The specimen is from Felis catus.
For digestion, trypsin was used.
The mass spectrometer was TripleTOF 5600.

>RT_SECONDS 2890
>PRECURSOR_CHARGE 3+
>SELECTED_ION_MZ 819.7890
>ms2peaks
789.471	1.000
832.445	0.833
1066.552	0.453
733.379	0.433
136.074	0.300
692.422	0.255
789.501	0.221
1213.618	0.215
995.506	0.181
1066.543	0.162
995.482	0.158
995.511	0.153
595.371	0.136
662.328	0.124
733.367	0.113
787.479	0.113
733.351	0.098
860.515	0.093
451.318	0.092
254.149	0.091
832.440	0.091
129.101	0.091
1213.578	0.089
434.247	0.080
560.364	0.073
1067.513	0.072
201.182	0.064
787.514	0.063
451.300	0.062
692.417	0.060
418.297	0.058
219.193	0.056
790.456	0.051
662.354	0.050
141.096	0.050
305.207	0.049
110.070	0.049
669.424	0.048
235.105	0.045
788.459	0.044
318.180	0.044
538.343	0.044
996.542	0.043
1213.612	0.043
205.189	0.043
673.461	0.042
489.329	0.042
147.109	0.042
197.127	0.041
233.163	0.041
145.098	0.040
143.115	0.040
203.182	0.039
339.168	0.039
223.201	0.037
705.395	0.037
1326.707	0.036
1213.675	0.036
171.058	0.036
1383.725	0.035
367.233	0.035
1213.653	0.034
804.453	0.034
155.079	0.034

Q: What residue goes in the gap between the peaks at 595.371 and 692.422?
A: Peak-to-peak difference 97.051; matches proline (P), residue mass 97.053.

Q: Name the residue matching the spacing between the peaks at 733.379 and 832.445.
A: The gap amounts to 99.066; the matching residue is valine (V) at residue mass 99.068.

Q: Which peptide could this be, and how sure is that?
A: [+304.2054]-ENNAVYAFLGLTAPPGSK[+304.2054] [0.99]

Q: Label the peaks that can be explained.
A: 136.07 [imm Y], 155.08 [int(PG)], 235.11 [int(YA)], 318.18 [int(FLG)], 339.17 [int(PPGS)], 434.25 [b1], 451.32 [y1], 538.34 [y2], 595.37 [y3], 662.33 [b3], 692.42 [y4], 733.38 [b4], 789.47 [y5], 804.45 [y13-H2O++], 832.45 [b5], 860.52 [y6], 995.51 [b6], 1066.54 [b7], 1213.62 [b8], 1326.71 [b9], 1383.73 [b10]

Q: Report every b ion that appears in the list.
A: b1, b3, b4, b5, b6, b7, b8, b9 and b10.

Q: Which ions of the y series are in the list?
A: y1, y2, y3, y4, y5 and y6.

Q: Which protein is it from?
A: SH3 domain-binding glutamic acid-rich-like protein 1 (SH3BGRL, A0ABI7VRT6), residues 87 to 104.

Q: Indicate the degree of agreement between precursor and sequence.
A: Theoretical m/z 819.7914; mass error -3.0 ppm.